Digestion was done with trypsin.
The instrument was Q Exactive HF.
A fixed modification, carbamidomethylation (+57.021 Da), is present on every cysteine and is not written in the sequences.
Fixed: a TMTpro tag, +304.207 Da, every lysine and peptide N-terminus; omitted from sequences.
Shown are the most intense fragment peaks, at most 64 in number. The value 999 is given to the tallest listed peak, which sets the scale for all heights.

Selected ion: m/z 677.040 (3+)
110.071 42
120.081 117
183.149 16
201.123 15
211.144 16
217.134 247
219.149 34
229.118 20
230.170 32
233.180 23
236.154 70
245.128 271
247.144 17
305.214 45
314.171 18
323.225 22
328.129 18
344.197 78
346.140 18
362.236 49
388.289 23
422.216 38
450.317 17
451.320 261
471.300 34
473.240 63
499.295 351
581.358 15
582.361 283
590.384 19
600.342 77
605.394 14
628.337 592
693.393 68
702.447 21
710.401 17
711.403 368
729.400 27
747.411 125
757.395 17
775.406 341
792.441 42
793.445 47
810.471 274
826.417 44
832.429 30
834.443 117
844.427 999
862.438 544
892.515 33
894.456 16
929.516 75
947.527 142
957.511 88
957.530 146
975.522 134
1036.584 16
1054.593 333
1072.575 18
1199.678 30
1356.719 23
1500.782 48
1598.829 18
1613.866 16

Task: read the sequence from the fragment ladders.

Precursor: m/z 677.040; charge: 3+; neutral mass: 2028.098 Da.

y-ion series, C-terminus onward, starting at 19.018 (water plus a proton):
y1 451.320: +432.302 = K(+304.21)
y2 582.361: +131.041 = M
y3 711.403: +129.042 = E
y4 810.471: +99.068 = V
y6 1054.593: +244.122 = perhaps F + P, or L/I + M (order unknown)
The whole peptide (MH+) lies 974.51 above the last y ion, matching unidentified residues

b fragments, read from the N-terminus, starting with one proton (1.007):
b1 362.236: +361.229 = G with the terminal +304.21
b2 499.295: +137.059 = H
b3 628.337: +129.042 = E
b4 775.406: +147.069 = F
b5 862.438: +87.032 = S
b6 975.522: +113.084 = L/I
b7 1072.575: +97.053 = P

The complement of y 810.471 lies 147.07 from b 1072.575: F

Calculated mass 2028.100 Da; matched peptide GHEFSIPFVEMK. The steps do not tell L from I, so the letters chosen there are not shown by the ladders.

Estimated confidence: 99%
Assignments:
m/z 110.07: H immonium
m/z 120.08: F immonium
m/z 183.15: internal-IP-28
m/z 201.12: internal-SI
m/z 211.14: internal-IP
m/z 217.13: internal-PF-28
m/z 219.15: internal-FV-28
m/z 229.12: internal-VE
m/z 245.13: internal-PF
m/z 247.14: internal-FV
m/z 305.21: cleaved tag
m/z 344.20: internal-PFV
m/z 362.24: b1
m/z 451.32: y1
m/z 471.30: a2
m/z 473.24: internal-PFVE
m/z 499.30: b2
m/z 582.36: y2
m/z 600.34: a3
m/z 628.34: b3
m/z 693.39: y3-18
m/z 711.40: y3
m/z 747.41: a4
m/z 757.40: b4-18
m/z 775.41: b4
m/z 793.45: y4-17
m/z 810.47: y4
m/z 834.44: y11^2
m/z 844.43: b5-18
m/z 862.44: b5
m/z 947.53: a6
m/z 957.51: b6-18
m/z 975.52: b6
m/z 1036.58: y6-18
m/z 1054.59: y6
m/z 1072.58: b7